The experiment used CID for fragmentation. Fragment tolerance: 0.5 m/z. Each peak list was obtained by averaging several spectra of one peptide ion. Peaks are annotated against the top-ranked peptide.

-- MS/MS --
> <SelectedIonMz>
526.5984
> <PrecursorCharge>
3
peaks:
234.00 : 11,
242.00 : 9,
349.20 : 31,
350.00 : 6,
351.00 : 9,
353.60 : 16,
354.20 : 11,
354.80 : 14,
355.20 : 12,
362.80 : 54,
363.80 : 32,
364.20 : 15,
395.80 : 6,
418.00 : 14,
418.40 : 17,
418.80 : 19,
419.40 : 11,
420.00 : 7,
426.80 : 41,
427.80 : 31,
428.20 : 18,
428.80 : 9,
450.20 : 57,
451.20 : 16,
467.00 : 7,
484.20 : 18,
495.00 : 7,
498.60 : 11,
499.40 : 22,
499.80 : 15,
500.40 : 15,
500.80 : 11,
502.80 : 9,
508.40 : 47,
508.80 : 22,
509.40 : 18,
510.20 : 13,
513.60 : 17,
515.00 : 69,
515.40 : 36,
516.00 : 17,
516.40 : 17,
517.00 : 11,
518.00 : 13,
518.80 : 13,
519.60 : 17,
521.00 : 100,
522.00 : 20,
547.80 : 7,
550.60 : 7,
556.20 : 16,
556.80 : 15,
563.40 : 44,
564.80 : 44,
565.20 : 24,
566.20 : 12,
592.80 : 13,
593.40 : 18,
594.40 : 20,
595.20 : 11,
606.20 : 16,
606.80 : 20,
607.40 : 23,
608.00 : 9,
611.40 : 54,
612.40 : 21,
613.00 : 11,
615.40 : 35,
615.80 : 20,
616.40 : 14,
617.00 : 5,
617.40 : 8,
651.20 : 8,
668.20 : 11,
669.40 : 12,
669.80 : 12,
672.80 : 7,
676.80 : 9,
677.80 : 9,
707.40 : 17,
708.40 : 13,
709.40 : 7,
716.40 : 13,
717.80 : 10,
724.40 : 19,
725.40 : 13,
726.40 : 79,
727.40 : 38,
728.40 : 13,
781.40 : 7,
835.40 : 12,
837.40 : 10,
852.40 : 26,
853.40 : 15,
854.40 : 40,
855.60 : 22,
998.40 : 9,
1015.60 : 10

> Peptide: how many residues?
14 residues long.

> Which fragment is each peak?
349.20: y3, 450.20: y4, 563.40: y5, 726.40: y6, 854.40: y7, 484.20: y8^2+, 676.80: y12^2+, 611.40: b6, 724.40: b7, 362.80: b7^2+, 852.40: b8, 426.80: b8^2+, 1015.60: b9, 508.40: b9^2+, 564.80: b10^2+, 615.40: b11^2+, 672.80: b12^2+, 716.40: b13^2+ or y13-18^2+, 521.00: prec-18^3+, 451.20: y4 13C, 612.40: b6 13C, 727.40: y6 13C, 853.40: b8 13C, 855.60: y7 13C

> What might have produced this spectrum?
QPAENALQYLTDSK (99%)

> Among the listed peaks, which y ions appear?
y3, y4, y5, y6, y7, y8 and y12.

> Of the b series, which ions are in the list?
b6, b7, b8, b9, b10, b11 and b12.

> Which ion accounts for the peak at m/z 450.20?
The ion y4 accounts for m/z 450.20: the last 4 residues (TDSK), charge 1+.